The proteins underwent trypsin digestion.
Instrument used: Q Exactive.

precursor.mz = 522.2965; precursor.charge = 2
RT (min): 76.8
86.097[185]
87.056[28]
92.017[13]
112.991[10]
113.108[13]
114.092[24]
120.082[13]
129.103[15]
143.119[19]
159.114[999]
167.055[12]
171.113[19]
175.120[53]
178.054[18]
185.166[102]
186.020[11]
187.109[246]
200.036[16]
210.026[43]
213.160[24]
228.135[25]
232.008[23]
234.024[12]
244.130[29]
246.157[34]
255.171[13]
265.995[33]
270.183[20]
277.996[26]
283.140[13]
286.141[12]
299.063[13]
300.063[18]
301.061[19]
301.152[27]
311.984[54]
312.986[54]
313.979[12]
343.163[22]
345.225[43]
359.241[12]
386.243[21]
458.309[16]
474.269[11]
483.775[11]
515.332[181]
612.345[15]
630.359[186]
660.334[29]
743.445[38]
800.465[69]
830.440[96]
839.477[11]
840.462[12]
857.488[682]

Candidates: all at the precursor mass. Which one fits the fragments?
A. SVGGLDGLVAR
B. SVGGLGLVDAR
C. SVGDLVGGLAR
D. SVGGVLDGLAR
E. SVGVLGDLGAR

A, namely SVGGLDGLVAR. Matched b and y ions stand at 12 for A, 9 for B, 7 for C, 9 for D and 6 for E.

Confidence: 0.99
Interpreted peaks: 86.097 -> Imm-L/I; 143.119 -> int GL-CO; 159.114 -> a2+; 171.113 -> int GL; 175.120 -> y1+; 185.166 -> int LV-CO; 187.109 -> b2+; 213.160 -> int LV; 228.135 -> int GGL; 244.130 -> b3+; 246.157 -> y2+; 270.183 -> int GLV; 283.140 -> b4-H2O+; 286.141 -> int GLD; 301.152 -> b4+; 343.163 -> int GGLD; 345.225 -> y3+; 458.309 -> y4+; 515.332 -> y5+; 612.345 -> y6-H2O+; 630.359 -> y6+; 743.445 -> y7+; 800.465 -> y8+; 839.477 -> y9-H2O+; 840.462 -> y9-NH3+; 857.488 -> y9+